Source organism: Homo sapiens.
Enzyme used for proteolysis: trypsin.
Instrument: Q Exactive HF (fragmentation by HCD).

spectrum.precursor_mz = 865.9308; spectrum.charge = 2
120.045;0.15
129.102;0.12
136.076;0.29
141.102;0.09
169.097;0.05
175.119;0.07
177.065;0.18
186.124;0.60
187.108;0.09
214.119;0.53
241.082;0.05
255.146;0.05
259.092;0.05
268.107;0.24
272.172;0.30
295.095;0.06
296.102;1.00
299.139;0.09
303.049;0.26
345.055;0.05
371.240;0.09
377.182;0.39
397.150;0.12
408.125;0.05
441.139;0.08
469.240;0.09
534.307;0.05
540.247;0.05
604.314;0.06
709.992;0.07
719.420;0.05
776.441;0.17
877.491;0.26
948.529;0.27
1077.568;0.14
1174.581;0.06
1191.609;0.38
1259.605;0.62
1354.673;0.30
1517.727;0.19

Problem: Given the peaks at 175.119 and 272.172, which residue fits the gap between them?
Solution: Difference 97.053, in line with proline (P) (residue mass 97.053).

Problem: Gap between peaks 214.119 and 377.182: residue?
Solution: Gap 163.063: tyrosine (Y), residue mass 163.063.

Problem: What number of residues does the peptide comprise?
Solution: Number of residues: 15.

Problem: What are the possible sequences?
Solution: NVYYNEATGGKYVPR
Est. probability: 99%

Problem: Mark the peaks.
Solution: 175.119 y1 | 272.172 y2 | 371.240 y3 | 534.307 y4 | 719.420 y6 | 776.441 y7 | 877.491 y8 | 948.529 y9 | 1077.568 y10 | 1191.609 y11 | 1354.673 y12 | 1517.727 y13 | 214.119 b2 | 377.182 b3 | 540.247 b4 | 255.146 y2-NH3 | 1174.581 y11-NH3 | 186.124 a2 | 136.076 imm(Y)

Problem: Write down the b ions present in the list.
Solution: b2, b3 and b4.

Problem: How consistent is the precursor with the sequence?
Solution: +2.7 ppm, based on a calculated m/z of 865.9285.